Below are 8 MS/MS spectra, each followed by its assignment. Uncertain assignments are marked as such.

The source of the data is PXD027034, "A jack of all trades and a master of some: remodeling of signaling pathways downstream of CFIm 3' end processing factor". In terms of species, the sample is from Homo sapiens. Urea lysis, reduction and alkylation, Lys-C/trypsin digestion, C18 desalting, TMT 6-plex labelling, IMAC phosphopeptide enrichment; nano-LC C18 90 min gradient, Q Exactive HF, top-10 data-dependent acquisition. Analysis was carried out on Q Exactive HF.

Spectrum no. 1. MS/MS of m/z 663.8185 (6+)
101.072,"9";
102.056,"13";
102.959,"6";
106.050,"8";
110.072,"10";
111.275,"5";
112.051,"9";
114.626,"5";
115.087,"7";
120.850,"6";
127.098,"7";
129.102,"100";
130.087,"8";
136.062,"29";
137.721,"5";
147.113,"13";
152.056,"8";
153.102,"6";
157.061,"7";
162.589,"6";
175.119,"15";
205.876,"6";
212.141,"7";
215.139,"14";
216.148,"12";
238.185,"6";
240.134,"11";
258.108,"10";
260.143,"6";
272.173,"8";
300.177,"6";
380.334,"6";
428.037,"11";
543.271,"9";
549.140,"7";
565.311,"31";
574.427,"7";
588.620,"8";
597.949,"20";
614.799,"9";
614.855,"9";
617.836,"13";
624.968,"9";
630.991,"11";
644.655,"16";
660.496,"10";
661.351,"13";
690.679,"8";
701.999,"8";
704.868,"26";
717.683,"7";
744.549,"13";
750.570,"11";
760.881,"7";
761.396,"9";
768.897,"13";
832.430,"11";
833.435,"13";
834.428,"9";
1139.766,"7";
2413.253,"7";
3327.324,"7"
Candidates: none found

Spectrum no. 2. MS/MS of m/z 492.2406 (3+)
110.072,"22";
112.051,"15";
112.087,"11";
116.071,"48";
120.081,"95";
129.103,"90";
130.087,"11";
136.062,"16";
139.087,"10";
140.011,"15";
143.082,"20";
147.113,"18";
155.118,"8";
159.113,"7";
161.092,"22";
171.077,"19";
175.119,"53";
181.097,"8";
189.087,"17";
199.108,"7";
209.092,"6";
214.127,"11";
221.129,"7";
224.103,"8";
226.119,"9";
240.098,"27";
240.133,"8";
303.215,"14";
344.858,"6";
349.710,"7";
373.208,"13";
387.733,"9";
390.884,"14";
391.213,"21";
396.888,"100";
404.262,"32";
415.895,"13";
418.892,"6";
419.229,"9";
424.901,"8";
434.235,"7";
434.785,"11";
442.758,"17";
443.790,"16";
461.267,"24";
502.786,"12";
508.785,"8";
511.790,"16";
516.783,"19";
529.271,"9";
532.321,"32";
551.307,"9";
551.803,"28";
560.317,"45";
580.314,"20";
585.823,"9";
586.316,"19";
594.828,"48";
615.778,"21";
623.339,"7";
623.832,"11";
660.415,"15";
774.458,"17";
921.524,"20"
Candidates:
1) STS[Phospho]PTFNKQTKR	95%
Modified residues: phosphorylation on S3
Molecular formula: C59H100N19O23P
From protein: Fanconi anemia group J protein (BRIP1, Q9BX63)
Residues: 988-999
Protein's organism: Homo sapiens
Peak identities:
120.081 → immonium F
175.119 → y1+
594.828 → y10-H3PO4++
560.317 → y9++
532.321 → y4+
404.262 → y3+
551.803 → y9-NH3++
461.267 → y7++
161.092 → a2+
921.524 → y7+
171.077 → b2-H2O+
189.087 → b2+
774.458 → y6+
511.790 → y8++
660.415 → y5+
303.215 → y2+
502.786 → y8-H2O++
112.087 → immonium R-NH3
387.733 → y6++
551.307 → y9-H2O++
181.097 → internal-PT-H2O
199.108 → internal-PT

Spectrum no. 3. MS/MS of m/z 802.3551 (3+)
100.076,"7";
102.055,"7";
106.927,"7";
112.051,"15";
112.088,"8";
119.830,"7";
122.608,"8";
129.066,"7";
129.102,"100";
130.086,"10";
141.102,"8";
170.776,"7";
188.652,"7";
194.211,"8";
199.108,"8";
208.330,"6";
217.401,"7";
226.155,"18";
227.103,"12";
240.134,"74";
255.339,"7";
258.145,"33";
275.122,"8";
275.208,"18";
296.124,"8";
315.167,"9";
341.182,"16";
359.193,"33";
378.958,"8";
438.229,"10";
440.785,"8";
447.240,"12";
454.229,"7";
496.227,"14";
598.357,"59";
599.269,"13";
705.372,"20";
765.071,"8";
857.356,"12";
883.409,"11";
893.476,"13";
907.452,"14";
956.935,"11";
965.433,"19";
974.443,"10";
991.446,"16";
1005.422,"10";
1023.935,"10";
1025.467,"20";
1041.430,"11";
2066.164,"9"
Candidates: no confident match

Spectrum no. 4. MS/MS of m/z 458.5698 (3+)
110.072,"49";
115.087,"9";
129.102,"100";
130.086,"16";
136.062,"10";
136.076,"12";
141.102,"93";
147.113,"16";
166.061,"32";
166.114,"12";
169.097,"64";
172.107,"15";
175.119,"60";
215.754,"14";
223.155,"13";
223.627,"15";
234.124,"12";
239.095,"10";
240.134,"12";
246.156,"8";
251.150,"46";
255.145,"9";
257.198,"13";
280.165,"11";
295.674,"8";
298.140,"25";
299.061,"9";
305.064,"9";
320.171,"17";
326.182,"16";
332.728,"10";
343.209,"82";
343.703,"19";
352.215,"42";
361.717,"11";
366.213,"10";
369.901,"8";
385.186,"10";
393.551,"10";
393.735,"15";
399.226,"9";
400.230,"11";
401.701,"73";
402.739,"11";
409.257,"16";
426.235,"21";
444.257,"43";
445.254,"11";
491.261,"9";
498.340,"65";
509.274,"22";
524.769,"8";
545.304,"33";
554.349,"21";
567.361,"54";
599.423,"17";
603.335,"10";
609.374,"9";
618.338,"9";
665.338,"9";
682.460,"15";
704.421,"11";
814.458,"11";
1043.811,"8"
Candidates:
1) KRTYS[Phospho]LTTPAR	70%
2) KRT[Phospho]YSLTTPAR	20%
3) KRTY[Phospho]SLTTPAR	5%
Same sequence; the site is what is uncertain.
From protein: Insulin receptor substrate 2 (IRS2, Q9Y4H2)
Residues: 573-583
Protein's organism: Homo sapiens
Peak identities, taking the likeliest candidate:
343.209 → y3+
175.119 → y1+
444.257 → y4+
545.304 → y5+
326.182 → y3-NH3+
172.107 → y3++
136.076 → immonium Y
445.254 → y4+ isotope
366.213 → b6-H3PO4++
618.338 → b5-H3PO4+
246.156 → y2+

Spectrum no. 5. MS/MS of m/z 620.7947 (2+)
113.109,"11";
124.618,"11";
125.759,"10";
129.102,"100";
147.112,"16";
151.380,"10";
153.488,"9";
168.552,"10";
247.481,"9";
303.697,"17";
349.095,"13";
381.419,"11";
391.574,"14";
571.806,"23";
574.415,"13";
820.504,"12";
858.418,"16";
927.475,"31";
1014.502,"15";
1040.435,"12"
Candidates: not identified

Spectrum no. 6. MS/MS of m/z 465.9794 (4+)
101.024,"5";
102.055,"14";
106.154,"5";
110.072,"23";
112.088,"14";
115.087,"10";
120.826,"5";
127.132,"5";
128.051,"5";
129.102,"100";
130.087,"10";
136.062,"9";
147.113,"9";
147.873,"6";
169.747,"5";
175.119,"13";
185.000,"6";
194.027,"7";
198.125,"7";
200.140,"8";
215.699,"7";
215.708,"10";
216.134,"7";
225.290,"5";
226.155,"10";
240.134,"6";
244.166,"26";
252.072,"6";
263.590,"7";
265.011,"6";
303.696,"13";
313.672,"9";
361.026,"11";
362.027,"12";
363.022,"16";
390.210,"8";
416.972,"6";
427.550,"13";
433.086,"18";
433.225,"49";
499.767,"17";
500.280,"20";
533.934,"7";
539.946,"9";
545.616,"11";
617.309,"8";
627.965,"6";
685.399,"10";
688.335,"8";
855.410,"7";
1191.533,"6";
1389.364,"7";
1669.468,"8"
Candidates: unidentified

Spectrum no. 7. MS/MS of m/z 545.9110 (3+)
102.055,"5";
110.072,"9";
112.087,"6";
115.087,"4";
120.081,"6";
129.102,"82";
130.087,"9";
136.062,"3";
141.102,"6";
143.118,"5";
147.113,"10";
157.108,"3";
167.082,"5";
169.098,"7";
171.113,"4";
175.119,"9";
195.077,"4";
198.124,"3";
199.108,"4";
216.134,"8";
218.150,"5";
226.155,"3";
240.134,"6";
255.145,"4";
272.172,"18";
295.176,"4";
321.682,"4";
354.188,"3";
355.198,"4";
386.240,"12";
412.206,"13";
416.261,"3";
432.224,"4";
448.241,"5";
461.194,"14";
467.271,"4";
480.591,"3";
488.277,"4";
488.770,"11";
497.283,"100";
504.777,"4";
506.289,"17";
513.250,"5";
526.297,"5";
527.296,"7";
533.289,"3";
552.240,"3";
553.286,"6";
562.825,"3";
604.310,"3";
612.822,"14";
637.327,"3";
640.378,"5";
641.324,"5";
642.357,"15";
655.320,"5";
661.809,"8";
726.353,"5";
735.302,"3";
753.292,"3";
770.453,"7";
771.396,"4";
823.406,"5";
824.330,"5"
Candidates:
1) SKFS[Phospho]PQKEAS[Phospho]PAAK	99%
Modified residues: phosphorylation on S4 and phosphorylation on S10
Molecular formula: C65H108N18O27P2
From protein: E3 ubiquitin-protein ligase RAD18 (RAD18, Q9NS91)
Residues: 155-168
Protein's organism: Homo sapiens
Peak identities:
129.102 → y1-H2O+
386.240 → y4+
147.113 → y1+
130.087 → y1-NH3+
661.809 → y12-H3PO4++
216.134 → b2+
120.081 → immonium F
218.150 → y2+
102.055 → immonium E
526.297 → y6-H3PO4+
513.250 → parent-H3PO4+++
432.224 → b4-H3PO4+
199.108 → b2-NH3+
504.777 → y10-H3PO4++
198.124 → b2-H2O+
735.302 → y7-H2O+

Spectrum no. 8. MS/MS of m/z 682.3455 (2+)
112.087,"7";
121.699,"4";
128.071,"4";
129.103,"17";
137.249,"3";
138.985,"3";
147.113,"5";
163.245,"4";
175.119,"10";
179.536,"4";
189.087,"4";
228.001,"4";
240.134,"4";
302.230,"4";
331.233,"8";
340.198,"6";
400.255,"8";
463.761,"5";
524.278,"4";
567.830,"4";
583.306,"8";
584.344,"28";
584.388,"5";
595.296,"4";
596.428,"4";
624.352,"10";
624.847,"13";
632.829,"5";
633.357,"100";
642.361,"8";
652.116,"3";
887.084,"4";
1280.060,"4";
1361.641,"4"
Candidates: no peptide assigned